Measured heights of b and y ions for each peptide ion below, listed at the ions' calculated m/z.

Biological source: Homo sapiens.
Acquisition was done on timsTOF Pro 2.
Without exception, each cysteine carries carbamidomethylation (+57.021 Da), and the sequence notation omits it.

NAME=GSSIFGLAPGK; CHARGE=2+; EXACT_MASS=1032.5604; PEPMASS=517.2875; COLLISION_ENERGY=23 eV
301.187(34) y3
345.177(19) b4
372.224(27) y4
485.308(26) y5
492.245(20) b5
542.330(62) y6
662.351(31) b7
689.398(100) y7
733.388(21) b8
802.482(13) y8
830.441(34) b9
887.462(13) b10
889.514(28) y9

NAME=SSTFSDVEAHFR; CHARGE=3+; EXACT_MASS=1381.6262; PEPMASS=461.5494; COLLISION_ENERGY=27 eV
437.214(47) y7++
459.246(100) y3
530.283(55) y4
659.326(82) y5
758.394(51) y6
873.421(74) y7
960.453(59) y8
1107.522(22) y9

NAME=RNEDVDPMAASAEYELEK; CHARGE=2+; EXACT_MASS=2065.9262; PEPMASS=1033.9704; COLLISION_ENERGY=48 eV
389.239(25) y3
515.221(5) b4
518.282(73) y4
729.316(100) b6
957.409(23) b8
1028.447(31) b9
1453.651(40) y13

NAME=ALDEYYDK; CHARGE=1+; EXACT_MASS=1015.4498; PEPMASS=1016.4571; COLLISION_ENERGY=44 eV
300.155(100) b3
588.266(44) y4
592.261(68) b5
755.325(29) b6
832.336(54) y6
945.420(68) y7

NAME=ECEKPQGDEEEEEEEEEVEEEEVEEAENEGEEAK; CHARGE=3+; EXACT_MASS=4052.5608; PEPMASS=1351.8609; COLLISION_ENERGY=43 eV
662.299(9) y6
776.342(28) y7
905.385(34) y8
976.422(23) y9
1333.575(34) y12
1362.038(100) y23++

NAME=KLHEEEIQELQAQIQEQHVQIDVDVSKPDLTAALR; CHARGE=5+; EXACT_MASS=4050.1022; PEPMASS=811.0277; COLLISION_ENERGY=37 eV
379.245(44) b3
428.748(20) y8++
492.795(40) y9++
504.261(54) b8++
508.288(32) b4
536.311(13) y10++
568.783(100) b9++
585.846(32) y11++
625.325(72) b10++
637.330(27) b5
644.409(14) y6
689.354(38) b11++
692.893(34) y13++
724.873(36) b12++
766.373(32) b6
806.949(28) y15++
845.444(5) b14++
856.489(44) y8
870.978(32) y16++
879.457(41) b7
909.473(47) b15++
920.512(20) y17++
984.584(13) y9
989.042(45) y18++
1007.516(30) b8
1071.616(19) y10
1136.558(17) b9
1249.642(17) b10
1276.659(25) b21++
1285.711(22) y12
1383.707(19) b23++
1401.741(23) y25++
1448.738(11) b12

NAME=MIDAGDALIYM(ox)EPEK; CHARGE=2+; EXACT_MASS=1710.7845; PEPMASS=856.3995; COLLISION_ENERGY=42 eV
431.196(99) b4
502.251(29) y4
674.281(100) b7
787.365(20) b8
812.349(37) y6
925.434(92) y7
1038.518(44) y8
1109.555(27) y9
1281.603(33) y11
1467.667(42) y13

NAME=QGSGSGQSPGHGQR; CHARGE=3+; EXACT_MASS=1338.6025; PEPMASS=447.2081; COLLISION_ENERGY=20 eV
360.199(38) y3
369.686(53) y7++
433.715(80) y8++
462.226(100) y9++
505.742(59) y10++
534.253(35) y11++
577.768(55) y12++
606.279(41) y13++
651.332(27) y6
738.364(57) y7

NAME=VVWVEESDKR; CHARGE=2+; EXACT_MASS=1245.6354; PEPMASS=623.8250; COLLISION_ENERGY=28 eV
303.214(31) y2
634.315(56) y5
763.358(63) y6
862.427(100) y7
944.436(31) b8
1048.506(35) y8
1147.574(56) y9

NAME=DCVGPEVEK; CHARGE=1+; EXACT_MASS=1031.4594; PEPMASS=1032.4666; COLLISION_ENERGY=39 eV
601.319(100) y5
658.250(97) b6
658.341(70) y6
757.319(47) b7
757.409(48) y7
917.440(73) y8

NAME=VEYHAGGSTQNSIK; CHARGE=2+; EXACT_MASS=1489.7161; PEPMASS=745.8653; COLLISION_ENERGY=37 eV
461.272(94) y4
529.241(82) b4
589.330(76) y5
600.278(50) b5
657.299(55) b6
690.378(31) y6
801.353(27) b8
891.453(100) y9
902.400(28) b9
962.490(79) y10
1030.459(18) b10
1099.549(86) y11
1262.612(37) y12

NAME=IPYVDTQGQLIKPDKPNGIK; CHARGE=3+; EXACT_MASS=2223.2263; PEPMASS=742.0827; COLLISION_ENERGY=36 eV
431.261(13) y4
588.303(67) b5
656.409(49) y6
768.449(73) y14++
784.920(100) b14++
874.430(45) b8
926.020(60) y17++
996.584(23) y9
1002.489(52) b9
1007.552(40) y18++
1056.078(43) y19++
1109.668(25) y10
1222.752(17) y11

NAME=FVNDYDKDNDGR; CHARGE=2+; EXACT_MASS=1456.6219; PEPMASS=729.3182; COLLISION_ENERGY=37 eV
232.140(12) y2
247.144(19) b2
347.167(5) y3
361.187(13) b3
461.210(35) y4
476.214(48) b4
576.237(32) y5
639.277(7) b5
704.332(100) y6
754.304(14) b6
819.359(91) y7
882.399(12) b7
982.422(43) y8
997.426(10) b8
1097.449(43) y9
1111.469(6) b9
1211.492(66) y10
1226.496(17) b10
1310.561(10) y11

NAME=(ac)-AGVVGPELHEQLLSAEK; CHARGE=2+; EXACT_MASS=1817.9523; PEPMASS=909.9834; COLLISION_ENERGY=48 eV
276.155(77) y2
347.193(100) y3
434.225(99) y4
547.309(49) y5
660.393(28) y6
765.414(27) b8
788.451(33) y7
917.494(25) y8
1054.553(40) y9
1296.679(47) y11
1393.732(50) y12
1450.754(37) y13
1549.822(30) y14